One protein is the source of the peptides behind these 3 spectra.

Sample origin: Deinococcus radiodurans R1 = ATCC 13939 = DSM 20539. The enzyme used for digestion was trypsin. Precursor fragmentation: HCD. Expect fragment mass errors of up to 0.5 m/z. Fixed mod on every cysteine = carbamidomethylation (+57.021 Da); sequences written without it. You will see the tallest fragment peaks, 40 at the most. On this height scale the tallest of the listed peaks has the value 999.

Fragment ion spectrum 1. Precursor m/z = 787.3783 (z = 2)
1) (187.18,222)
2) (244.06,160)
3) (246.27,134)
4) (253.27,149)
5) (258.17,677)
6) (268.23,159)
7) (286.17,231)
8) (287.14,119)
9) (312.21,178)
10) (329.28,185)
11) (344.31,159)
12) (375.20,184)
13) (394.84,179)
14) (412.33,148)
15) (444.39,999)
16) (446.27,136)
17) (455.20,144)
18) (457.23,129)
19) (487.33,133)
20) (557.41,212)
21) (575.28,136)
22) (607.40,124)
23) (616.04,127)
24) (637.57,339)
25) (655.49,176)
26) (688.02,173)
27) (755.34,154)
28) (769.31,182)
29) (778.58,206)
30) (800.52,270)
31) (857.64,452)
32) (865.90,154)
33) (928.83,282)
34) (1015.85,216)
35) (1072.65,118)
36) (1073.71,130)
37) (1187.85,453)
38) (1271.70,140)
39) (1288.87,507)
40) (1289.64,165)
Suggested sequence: VWTDGSAGPQEALDK
Est. probability: 99%
Annotation: 258.17 -> a2+ | 268.23 -> b2-H2O+ | 286.17 -> b2+ | 375.20 -> y3+ | 446.27 -> y4+ | 557.41 -> y5-H2O+ | 575.28 -> y5+ | 778.58 -> p-H2O++ | 800.52 -> y7+ | 857.64 -> y8+ | 928.83 -> y9+ | 1015.85 -> y10+ | 1072.65 -> y11+ | 1187.85 -> y12+ | 1271.70 -> y13-NH3+ | 1288.87 -> y13+

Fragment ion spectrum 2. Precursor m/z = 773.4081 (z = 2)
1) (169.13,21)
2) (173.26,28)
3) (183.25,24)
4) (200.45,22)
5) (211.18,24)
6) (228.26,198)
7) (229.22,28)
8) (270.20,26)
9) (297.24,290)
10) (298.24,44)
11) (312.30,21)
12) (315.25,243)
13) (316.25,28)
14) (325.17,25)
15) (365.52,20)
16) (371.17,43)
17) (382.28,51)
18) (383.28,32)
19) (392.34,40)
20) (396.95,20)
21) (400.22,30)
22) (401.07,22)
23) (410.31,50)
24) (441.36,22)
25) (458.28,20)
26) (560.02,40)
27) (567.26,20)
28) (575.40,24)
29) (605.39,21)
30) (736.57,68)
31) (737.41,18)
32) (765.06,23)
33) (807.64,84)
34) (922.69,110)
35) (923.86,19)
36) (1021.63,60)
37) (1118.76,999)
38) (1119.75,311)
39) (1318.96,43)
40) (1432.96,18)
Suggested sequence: INSIPVDAMFSPVR
Est. probability: 99%
Annotation: 200.45 -> a2+ | 211.18 -> b2-NH3+ | 228.26 -> b2+ | 297.24 -> b3-H2O+ | 315.25 -> b3+ | 371.17 -> y3+ | 410.31 -> b4-H2O+ | 441.36 -> y4-NH3+ | 458.28 -> y4+ | 560.02 -> y10++ | 605.39 -> y5+ | 736.57 -> y6+ | 737.41 -> y6+ isotope | 807.64 -> y7+ | 922.69 -> y8+ | 923.86 -> y8+ isotope | 1021.63 -> y9+ | 1118.76 -> y10+ | 1119.75 -> y10+ isotope | 1318.96 -> y12+ | 1432.96 -> y13+

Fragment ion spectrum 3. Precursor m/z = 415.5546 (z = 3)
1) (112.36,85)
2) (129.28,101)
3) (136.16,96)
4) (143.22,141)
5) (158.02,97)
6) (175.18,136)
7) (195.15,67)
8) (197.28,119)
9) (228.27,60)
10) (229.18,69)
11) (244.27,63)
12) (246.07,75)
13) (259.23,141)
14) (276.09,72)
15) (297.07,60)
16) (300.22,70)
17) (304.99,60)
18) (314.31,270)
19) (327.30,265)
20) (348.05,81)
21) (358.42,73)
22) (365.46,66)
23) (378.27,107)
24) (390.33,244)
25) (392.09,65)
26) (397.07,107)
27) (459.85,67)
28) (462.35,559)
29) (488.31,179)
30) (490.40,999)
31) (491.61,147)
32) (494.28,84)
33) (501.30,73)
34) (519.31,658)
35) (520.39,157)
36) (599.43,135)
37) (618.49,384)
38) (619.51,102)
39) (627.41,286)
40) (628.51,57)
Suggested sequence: RVAYHVENTR
Est. probability: 99%
Annotation: 136.16 -> Y immonium | 175.18 -> y1+ | 228.27 -> a2+ | 259.23 -> y2-NH3+ | 314.31 -> b5++ | 327.30 -> b3+ | 378.27 -> y6++ | 390.33 -> y3+ | 459.85 -> y7++ | 462.35 -> a4+ | 490.40 -> b4+ | 501.30 -> y4-H2O+ | 519.31 -> y4+ | 520.39 -> y4+ isotope | 618.49 -> y5+ | 619.51 -> y5+ isotope | 627.41 -> b5+ | 628.51 -> b5+ isotope

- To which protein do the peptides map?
  DNA-directed RNA polymerase subunit alpha (rpoA, Q9RSJ6).

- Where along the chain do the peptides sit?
  INSIPVDAMFSPVR (156-169), RVAYHVENTR (170-179), VWTDGSAGPQEALDK (193-207).

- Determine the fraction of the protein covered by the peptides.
  Out of 341 residues, 39; that is 11%.